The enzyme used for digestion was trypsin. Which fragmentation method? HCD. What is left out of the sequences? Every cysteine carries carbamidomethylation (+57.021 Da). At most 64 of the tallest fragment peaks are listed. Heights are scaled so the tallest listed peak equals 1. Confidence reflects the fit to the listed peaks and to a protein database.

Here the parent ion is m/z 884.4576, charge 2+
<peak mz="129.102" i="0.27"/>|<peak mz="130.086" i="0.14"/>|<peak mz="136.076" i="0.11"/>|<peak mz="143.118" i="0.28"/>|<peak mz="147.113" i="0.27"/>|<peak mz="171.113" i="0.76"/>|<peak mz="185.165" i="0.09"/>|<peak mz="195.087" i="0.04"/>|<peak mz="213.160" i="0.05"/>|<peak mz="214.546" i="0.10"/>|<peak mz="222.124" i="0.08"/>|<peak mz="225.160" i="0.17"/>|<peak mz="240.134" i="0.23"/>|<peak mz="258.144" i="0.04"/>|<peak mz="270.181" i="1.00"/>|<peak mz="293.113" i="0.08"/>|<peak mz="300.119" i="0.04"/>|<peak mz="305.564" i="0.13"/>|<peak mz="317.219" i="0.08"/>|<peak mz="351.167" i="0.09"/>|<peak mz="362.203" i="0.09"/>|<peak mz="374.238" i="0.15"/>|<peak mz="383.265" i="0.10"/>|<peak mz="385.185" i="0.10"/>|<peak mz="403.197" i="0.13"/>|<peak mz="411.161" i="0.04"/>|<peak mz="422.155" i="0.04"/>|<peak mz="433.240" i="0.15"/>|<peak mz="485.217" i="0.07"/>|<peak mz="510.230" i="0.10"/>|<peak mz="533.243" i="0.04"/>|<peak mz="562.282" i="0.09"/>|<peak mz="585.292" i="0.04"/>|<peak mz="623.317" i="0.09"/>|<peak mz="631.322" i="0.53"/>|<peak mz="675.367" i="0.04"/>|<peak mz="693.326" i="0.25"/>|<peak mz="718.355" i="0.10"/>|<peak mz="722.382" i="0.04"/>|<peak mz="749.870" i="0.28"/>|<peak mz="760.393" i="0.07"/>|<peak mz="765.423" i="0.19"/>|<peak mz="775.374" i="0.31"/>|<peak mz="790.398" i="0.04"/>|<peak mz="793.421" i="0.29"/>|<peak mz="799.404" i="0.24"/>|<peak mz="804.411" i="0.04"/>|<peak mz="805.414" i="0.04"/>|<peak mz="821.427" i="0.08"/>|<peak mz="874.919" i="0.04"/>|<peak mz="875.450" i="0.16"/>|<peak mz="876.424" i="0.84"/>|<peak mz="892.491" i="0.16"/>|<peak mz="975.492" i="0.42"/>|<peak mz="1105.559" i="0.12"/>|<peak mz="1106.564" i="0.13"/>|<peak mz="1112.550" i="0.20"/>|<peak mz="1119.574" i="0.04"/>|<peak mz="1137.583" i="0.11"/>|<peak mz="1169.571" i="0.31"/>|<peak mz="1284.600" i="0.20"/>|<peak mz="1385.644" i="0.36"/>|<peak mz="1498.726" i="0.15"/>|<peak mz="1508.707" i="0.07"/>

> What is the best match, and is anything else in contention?
AVVITDGHVTGSPCGGIK
Reliability: very strong

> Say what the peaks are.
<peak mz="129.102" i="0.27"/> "y1-H2O"|<peak mz="130.086" i="0.14"/> "y1-NH3"|<peak mz="136.076" i="0.11"/> "unknown"|<peak mz="143.118" i="0.28"/> "a2"|<peak mz="147.113" i="0.27"/> "y1"|<peak mz="171.113" i="0.76"/> "b2"|<peak mz="185.165" i="0.09"/> "int(VI-CO)"|<peak mz="195.087" i="0.04"/> "int(GH)"|<peak mz="213.160" i="0.05"/> "int(VI)"|<peak mz="214.546" i="0.10"/> "unknown"|<peak mz="222.124" i="0.08"/> "unknown"|<peak mz="225.160" i="0.17"/> "unknown"|<peak mz="240.134" i="0.23"/> "int(VTG-H2O)"|<peak mz="258.144" i="0.04"/> "int(VTG)"|<peak mz="270.181" i="1.00"/> "b3"|<peak mz="293.113" i="0.08"/> "unknown"|<peak mz="300.119" i="0.04"/> "unknown"|<peak mz="305.564" i="0.13"/> "unknown"|<peak mz="317.219" i="0.08"/> "y3"|<peak mz="351.167" i="0.09"/> "unknown"|<peak mz="362.203" i="0.09"/> "unknown"|<peak mz="374.238" i="0.15"/> "y4"|<peak mz="383.265" i="0.10"/> "b4"|<peak mz="385.185" i="0.10"/> "unknown"|<peak mz="403.197" i="0.13"/> "unknown"|<peak mz="411.161" i="0.04"/> "int(TDGH)"|<peak mz="422.155" i="0.04"/> "unknown"|<peak mz="433.240" i="0.15"/> "unknown"|<peak mz="485.217" i="0.07"/> "int(PCGGI)"|<peak mz="510.230" i="0.10"/> "unknown"|<peak mz="533.243" i="0.04"/> "unknown"|<peak mz="562.282" i="0.09"/> "unknown"|<peak mz="585.292" i="0.04"/> "y12(2+)"|<peak mz="623.317" i="0.09"/> "unknown"|<peak mz="631.322" i="0.53"/> "y6"|<peak mz="675.367" i="0.04"/> "unknown"|<peak mz="693.326" i="0.25"/> "y14(2+)"|<peak mz="718.355" i="0.10"/> "y7"|<peak mz="722.382" i="0.04"/> "unknown"|<peak mz="749.870" i="0.28"/> "y15(2+)"|<peak mz="760.393" i="0.07"/> "unknown"|<peak mz="765.423" i="0.19"/> "a8"|<peak mz="775.374" i="0.31"/> "y8"|<peak mz="790.398" i="0.04"/> "y16-H2O(2+)"|<peak mz="793.421" i="0.29"/> "b8"|<peak mz="799.404" i="0.24"/> "y16(2+)"|<peak mz="804.411" i="0.04"/> "unknown"|<peak mz="805.414" i="0.04"/> "unknown"|<peak mz="821.427" i="0.08"/> "unknown"|<peak mz="874.919" i="0.04"/> "unknown"|<peak mz="875.450" i="0.16"/> "precursor-H2O(2+)"|<peak mz="876.424" i="0.84"/> "y9"|<peak mz="892.491" i="0.16"/> "b9"|<peak mz="975.492" i="0.42"/> "y10"|<peak mz="1105.559" i="0.12"/> "unknown"|<peak mz="1106.564" i="0.13"/> "unknown"|<peak mz="1112.550" i="0.20"/> "y11"|<peak mz="1119.574" i="0.04"/> "b12-H2O"|<peak mz="1137.583" i="0.11"/> "b12"|<peak mz="1169.571" i="0.31"/> "y12"|<peak mz="1284.600" i="0.20"/> "y13"|<peak mz="1385.644" i="0.36"/> "y14"|<peak mz="1498.726" i="0.15"/> "y15"|<peak mz="1508.707" i="0.07"/> "b16"

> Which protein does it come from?
Collagen alpha-2(VI) chain (Col6a2, Q02788), residues 172 to 189.

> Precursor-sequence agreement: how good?
Expected m/z 884.4565; deviation +1.2 ppm.